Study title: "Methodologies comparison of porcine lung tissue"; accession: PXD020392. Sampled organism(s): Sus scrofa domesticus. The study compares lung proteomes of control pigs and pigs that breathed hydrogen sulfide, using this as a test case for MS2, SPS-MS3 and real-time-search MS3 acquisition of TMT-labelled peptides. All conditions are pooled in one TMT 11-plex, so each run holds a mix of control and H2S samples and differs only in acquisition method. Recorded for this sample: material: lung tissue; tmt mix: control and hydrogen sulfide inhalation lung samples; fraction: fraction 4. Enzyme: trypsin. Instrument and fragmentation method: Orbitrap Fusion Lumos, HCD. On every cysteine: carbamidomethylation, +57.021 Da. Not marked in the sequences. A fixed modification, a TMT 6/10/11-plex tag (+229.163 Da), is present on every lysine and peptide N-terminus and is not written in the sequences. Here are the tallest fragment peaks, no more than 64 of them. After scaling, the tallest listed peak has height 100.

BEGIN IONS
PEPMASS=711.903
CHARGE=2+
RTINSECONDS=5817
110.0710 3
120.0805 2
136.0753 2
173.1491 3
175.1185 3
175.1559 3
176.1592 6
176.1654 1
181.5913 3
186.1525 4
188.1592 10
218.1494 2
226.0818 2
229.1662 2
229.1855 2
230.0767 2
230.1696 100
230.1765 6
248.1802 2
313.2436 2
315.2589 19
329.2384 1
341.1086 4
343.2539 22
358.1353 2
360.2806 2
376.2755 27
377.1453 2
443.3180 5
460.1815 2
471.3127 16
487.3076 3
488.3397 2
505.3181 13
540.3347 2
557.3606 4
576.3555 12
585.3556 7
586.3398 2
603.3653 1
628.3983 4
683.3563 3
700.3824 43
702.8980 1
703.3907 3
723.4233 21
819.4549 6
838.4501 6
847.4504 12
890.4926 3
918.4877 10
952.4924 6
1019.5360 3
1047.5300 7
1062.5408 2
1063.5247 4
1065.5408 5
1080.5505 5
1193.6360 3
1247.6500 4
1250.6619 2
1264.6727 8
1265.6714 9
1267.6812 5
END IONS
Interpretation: LQNDFAEK [99%]
Modified residues: only the fixed ones | Elemental formula: C58[13C]8H105N13[15N]2O19 | Explained intensity: 77% | Bonds covered: 7 of 7 | Precursor neutral mass: 1421.791 Da | Order not fixed by the main ion series: none
Annotated peaks: {"120.0805": "F immonium", "230.0767": "internal-ND", "230.1696": "tag ion", "315.2589": "a1", "343.2539": "b1", "358.1353": "internal-QND", "376.2755": "y1", "377.1453": "internal-NDF", "443.3180": "a2", "471.3127": "b2", "487.3076": "y2-H2O", "505.3181": "y2", "557.3606": "a3", "576.3555": "y3", "585.3556": "b3", "683.3563": "b4-NH3", "700.3824": "b4", "702.8980": "precursor-H2O++", "703.3907": "precursor-NH3++", "723.4233": "y4", "819.4549": "a5", "838.4501": "y5", "847.4504": "b5", "890.4926": "a6", "918.4877": "b6", "952.4924": "y6", "1019.5360": "a7", "1047.5300": "b7", "1062.5408": "y7-H2O", "1063.5247": "y7-NH3", "1080.5505": "y7"}